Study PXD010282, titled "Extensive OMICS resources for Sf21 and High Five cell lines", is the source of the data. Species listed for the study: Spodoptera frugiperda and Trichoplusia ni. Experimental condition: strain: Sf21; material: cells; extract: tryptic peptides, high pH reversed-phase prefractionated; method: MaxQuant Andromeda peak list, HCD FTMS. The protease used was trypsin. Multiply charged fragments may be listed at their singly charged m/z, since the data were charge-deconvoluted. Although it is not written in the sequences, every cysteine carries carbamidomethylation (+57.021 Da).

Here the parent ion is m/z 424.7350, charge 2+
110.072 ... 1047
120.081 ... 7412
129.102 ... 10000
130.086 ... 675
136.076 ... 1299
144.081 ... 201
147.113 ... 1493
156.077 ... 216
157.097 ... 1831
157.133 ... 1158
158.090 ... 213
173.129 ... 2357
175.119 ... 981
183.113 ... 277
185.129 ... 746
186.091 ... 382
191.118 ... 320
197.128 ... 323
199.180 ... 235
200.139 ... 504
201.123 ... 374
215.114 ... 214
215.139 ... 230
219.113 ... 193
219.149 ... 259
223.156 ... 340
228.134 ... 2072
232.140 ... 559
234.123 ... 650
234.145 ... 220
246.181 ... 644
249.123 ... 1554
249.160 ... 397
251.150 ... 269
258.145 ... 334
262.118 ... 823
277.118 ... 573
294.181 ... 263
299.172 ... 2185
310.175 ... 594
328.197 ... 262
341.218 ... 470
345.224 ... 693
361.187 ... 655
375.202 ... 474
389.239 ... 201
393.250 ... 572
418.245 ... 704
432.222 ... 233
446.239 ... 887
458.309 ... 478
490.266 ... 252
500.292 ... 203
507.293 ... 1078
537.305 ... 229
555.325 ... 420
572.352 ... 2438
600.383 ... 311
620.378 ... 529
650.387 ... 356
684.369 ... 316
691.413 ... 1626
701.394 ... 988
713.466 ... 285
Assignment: FENLLGR
Certainty: probable, 95%
Modified residues: none; Molecular formula: C38H61N11O11; Error: +0.3 ppm; Intensity explained: 30%; Backbone bonds with an ion: 6 of 6; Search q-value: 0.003; Neutral mass: 847.455 Da; Residues whose order the peaks leave open: none
Identified fragments: imm(F) 120.081, y1-NH3 158.090, y1 175.119, y2-NH3 215.114, y2 232.140, a2 249.123, b2 277.118, y3-NH3 328.197, internal NLL 341.218, y3 345.224, y4 458.309, y5-NH3 555.325, y5 572.352, y6-NH3 684.369, y6 701.394